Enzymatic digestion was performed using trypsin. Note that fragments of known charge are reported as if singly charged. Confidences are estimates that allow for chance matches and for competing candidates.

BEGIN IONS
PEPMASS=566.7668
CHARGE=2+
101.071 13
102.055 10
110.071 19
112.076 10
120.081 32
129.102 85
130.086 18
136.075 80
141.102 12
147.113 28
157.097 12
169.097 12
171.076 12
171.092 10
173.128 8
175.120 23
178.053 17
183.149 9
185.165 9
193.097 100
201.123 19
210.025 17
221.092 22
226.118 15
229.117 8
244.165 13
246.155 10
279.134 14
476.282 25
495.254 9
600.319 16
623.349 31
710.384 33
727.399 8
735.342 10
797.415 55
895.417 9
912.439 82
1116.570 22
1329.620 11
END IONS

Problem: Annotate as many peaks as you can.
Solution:
y1 175.120
y4 476.282
y5 623.349
y6 710.384
y7 797.415
y8 912.439
b2 221.092
y8-NH3 895.417
a2 193.097
internal-SL-CO 173.128
internal-SL 201.123
imm(F) 120.081
imm(Y) 136.075

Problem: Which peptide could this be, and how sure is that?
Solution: {"GYDSSFSLTR": "99%"}

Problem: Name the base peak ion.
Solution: m/z 193.097 is assigned as a2, that is, the first 2 residues (GY), charge 1+, minus CO.

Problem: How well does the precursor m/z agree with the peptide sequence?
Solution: -0.5 ppm, based on a calculated m/z of 566.7671.

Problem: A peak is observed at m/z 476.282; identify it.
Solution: That peak, m/z 476.282, is y4: the last 4 residues (SLTR), charge 1+.

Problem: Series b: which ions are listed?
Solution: b2.